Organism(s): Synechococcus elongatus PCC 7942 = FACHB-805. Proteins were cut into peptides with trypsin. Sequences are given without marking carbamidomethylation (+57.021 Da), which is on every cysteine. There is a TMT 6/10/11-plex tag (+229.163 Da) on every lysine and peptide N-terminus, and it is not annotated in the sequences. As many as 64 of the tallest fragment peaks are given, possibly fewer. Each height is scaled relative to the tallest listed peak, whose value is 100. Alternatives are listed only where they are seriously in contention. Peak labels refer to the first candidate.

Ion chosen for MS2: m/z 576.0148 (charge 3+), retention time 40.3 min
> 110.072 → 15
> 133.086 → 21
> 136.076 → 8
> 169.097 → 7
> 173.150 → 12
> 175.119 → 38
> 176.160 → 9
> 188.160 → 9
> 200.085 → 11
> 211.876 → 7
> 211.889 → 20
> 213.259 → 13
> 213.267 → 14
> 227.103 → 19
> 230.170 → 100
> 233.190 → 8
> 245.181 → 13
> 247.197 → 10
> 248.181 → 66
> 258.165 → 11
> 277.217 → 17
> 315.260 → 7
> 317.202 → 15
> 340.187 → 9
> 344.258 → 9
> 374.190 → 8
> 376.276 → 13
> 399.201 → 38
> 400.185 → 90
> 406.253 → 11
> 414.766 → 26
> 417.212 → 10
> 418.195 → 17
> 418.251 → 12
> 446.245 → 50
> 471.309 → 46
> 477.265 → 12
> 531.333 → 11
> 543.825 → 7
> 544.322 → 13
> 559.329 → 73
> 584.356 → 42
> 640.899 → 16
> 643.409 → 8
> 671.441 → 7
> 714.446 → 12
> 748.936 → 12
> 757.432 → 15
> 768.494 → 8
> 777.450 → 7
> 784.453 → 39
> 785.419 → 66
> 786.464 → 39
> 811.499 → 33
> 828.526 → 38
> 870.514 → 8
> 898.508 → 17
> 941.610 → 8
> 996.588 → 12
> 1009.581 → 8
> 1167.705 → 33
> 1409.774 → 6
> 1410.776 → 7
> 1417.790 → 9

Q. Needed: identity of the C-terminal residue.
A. Arginine, R.

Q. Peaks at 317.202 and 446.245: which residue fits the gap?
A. Between the peaks lies a gap of 129.043, matching glutamate (E), for which the residue mass is 129.043.

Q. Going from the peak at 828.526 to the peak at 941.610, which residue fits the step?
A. Gap 113.084: leucine or isoleucine (L/I), residue mass 113.084.

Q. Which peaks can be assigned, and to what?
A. 175.119 -> y1 +R, 828.526 -> y5, 414.766 -> y5(2+), 941.610 -> y6 +L, 471.309 -> y6(2+), 1167.705 -> y8 +PE, 584.356 -> y8(2+), 640.899 -> y9(2+) +L, 317.202 -> b1 +S, 446.245 -> b2 +E, 559.329 -> b3 +L, 785.419 -> b5 +PE, 898.508 -> b6 +L, 643.409 -> y3-NH3, 714.446 -> y4-NH3, 811.499 -> y5-NH3, 406.253 -> y5-NH3(2+), 418.251 -> a2, 531.333 -> a3, 757.432 -> a5, 870.514 -> a6, 169.097 -> int PA, 227.103 -> int PE, 340.187 -> int ELP, 230.170 -> cleaved tag

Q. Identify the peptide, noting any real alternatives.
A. SELPELPAQKR
How sure: near certain, 99%

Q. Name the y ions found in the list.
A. y1, y5, y6, y8 and y9.

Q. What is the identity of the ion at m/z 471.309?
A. The peak at m/z 471.309 comes from y6(2+), that is, the last 6 residues (LPAQKR), charge 2+.

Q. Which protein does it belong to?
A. Aspartyl/glutamyl-tRNA(Asn/Gln) amidotransferase subunit B (gatB, Q31S19), residues 310 to 320; it is shared, with other genes numbering 1.

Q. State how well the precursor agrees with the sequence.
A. Taking 576.0136 as the calculated m/z, the error equals +2.0 ppm.